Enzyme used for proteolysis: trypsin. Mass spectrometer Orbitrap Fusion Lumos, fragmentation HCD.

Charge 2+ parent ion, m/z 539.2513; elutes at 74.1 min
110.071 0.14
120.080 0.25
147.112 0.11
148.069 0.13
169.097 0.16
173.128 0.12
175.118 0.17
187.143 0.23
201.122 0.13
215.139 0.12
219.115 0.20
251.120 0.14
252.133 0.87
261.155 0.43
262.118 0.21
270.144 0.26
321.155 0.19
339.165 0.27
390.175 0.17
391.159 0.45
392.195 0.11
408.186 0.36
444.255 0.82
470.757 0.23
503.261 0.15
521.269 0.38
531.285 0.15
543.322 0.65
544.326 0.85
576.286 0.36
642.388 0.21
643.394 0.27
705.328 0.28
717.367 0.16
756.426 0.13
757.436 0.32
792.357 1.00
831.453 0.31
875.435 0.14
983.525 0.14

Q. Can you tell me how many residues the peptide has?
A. A total of 9 residues.

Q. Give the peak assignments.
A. 175.118 y1, 576.286 y4, 705.328 y5, 792.357 y6

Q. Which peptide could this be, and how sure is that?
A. {"DGLSEWQSR": "confident"}